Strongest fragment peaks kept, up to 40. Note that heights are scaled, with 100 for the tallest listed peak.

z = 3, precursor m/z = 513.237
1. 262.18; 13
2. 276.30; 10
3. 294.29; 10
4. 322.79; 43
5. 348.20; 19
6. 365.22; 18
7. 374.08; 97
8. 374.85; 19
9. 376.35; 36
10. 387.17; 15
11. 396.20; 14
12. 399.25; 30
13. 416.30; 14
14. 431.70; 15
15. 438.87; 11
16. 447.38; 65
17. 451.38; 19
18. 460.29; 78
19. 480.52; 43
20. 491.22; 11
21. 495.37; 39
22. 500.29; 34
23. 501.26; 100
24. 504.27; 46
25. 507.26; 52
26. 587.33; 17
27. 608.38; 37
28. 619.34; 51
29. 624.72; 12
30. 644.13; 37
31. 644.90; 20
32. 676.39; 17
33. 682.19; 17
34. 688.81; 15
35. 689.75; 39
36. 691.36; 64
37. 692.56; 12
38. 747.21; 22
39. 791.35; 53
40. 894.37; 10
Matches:
1. (tmtpro)-AAGDGDCGSTHSR (0.99)
Modifications: a TMTpro tag on the N-terminus
Calculated monoisotopic mass: 1536.6912 Da
Matched intensity: 65%
Bond coverage: 12 of 12
From protein: Triokinase/FMN cyclase (Tkfc, Q8VC30)
Observed mass: 1536.689 Da
Order not shown by the fragments: none
Ion assignments:
262.18	y(2)
294.29	y(5)²⁺
322.79	y(6)²⁺
348.20	a(1)
374.08	y(7)²⁺
376.35	b(1)
387.17	b(6)-H2O²⁺
396.20	b(6)²⁺
399.25	y(3)
431.70	y(8)²⁺
438.87	b(7)-H2O²⁺
447.38	b(2)
451.38	y(9)-H2O²⁺
460.29	y(9)²⁺
500.29	y(4)
504.27	b(3)
507.26	precursor-H2O³⁺
587.33	y(5)
619.34	b(4)
644.13	y(6)
676.39	b(5)
682.19	b(12)²⁺
747.21	y(7)
791.35	b(6)
894.37	b(7)

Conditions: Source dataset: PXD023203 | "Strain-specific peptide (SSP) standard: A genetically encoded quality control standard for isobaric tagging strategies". The sample originates from Mus musculus. The proteins underwent trypsin digestion. These are CID spectra acquired on Orbitrap Eclipse. MS2 resolution: low (0.5 m/z tolerance).